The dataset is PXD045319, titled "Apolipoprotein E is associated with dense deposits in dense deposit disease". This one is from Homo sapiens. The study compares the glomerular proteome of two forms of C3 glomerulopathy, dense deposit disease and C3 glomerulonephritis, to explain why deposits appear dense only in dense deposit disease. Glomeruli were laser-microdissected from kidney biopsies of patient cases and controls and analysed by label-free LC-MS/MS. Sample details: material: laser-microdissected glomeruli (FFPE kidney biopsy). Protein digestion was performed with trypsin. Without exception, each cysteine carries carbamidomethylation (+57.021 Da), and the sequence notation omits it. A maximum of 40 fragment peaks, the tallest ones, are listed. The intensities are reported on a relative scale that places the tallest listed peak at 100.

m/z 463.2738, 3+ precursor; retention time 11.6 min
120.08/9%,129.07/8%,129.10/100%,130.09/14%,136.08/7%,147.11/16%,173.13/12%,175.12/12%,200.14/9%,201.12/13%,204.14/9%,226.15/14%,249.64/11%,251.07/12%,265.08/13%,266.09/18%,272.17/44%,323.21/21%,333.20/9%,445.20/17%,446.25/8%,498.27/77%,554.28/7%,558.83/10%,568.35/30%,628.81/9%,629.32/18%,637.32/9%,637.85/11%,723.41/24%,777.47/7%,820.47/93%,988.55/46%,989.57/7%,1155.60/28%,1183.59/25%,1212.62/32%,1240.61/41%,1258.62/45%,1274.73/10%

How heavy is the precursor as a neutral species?
Result 1386.800 Da; calc: (m/z − 1.00728) × 3.

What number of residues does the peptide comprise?
It has 13 residues.

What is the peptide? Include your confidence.
LSAKPAPPKPEPR
Match confidence: 0.99

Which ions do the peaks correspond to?
y(1) = 175.12, y(2) = 272.17, y(4) = 498.27, y(4)++ = 249.64, y(6) = 723.41, y(7) = 820.47, y(9) = 988.55, y(12) = 1274.73, b(2) = 201.12, b(6) = 568.35, b(7)++ = 333.20, b(11)++ = 558.83, a(2) = 173.13, AK internal = 200.14, KP internal = 226.15, PPK internal = 323.21

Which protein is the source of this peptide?
High mobility group nucleosome-binding domain-containing protein 4 (HMGN4, O00479), residues 28 to 40.